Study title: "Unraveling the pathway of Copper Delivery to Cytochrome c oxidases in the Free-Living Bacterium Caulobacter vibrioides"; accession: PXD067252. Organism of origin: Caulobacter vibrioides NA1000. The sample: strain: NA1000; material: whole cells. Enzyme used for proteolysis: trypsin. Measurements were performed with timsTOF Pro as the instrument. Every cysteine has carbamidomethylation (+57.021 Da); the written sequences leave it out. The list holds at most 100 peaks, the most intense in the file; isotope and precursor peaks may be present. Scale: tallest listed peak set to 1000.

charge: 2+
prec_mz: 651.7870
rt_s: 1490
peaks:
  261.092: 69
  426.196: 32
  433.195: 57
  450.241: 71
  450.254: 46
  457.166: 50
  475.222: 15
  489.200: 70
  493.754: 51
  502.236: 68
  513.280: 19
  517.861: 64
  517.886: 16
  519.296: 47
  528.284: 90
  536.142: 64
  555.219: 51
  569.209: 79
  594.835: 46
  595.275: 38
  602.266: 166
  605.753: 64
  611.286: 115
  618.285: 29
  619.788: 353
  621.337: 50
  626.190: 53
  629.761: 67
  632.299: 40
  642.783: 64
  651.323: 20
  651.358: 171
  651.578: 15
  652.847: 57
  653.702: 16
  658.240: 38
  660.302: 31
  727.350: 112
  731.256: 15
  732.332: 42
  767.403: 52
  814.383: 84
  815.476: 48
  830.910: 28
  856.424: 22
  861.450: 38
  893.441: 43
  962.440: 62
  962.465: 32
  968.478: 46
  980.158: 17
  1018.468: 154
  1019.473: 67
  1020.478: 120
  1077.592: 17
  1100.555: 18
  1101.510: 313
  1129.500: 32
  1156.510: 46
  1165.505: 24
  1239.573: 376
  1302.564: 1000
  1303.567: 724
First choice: HM(+15.99)GFSNYQFR
Assignment confidence: 0.90
PTMs: oxidation on M2
From protein: YceI-family periplasmic protein (CCNA_03503, A0A0H3CBR8)
Location: 59-68
Neutral mass: 1301.559 Da
Marked peaks: 450.24 y3, 619.79 p-CH4SO++, 642.78 p-H2O++, 727.35 y5, 814.38 y6, 1018.47 y8, 1019.47 y8 isotope, 1101.51 y9-CH4SO, 1165.51 y9, 1302.56 p, 1303.57 p isotope